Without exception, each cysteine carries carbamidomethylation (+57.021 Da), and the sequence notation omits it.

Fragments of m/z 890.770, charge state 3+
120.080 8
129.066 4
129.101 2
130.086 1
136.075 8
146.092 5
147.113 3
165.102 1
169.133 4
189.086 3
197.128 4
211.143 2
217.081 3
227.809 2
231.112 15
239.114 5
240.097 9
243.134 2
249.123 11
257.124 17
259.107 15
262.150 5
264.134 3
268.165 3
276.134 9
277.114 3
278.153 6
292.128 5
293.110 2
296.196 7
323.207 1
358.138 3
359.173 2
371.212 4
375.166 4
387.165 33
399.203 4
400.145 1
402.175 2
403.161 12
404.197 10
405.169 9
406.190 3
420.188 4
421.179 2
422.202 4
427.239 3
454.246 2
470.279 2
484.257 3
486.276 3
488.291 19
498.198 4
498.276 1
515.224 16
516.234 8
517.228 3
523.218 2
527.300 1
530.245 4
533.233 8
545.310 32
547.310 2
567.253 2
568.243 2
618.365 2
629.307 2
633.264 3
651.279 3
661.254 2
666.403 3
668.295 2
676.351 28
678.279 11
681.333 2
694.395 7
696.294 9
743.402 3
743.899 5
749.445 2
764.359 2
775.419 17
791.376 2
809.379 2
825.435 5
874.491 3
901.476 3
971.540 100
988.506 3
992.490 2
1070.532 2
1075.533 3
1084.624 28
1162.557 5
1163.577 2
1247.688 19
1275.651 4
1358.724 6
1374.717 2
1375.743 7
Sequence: SESGGLGVSMVEYVLSSSPADKLDSR (90%)
PTMs: none
Chemical formula: C112H184N30O43S
Explained intensity: 7%
Taxon: Mus musculus
Observed mass: 2669.288 Da
Stretches of unproven order: S1-E2, S3-L6, G7-V8, S9-Y13, P19-D21, K22-D24, S25-R26
Identified fragments: 136.08: imm. Y, 1162.56: y11, 262.15: y2, 1275.65: y12, 217.08: b2, 189.09: a2, 901.48: y8, 988.51: y9, 1075.53: y10, 992.49: y18^2, 1374.72: y13, 359.17: y3-H2O, 618.37: y5, 1070.53: y20^2, 400.15: b5-H2O
Further peaks fit a co-eluting peptide: EFQQYLPVVMGPLMK (2+), giving 147.11: y1, 278.15: y2, 488.29: y4, 533.23: b4, 545.31: y5, 676.35: y6, 696.29: b5, 775.42: y7, 809.38: b6, 874.49: y8, 971.54: y9, 1084.62: y10, 1247.69: y11, 1375.74: y12

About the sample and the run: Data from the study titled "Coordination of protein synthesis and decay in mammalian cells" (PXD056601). Sample from Mus musculus. Proteins were subjected to digestion with trypsin. The peptide ions were fragmented by HCD; the mass spectrometer was Orbitrap Exploris 480.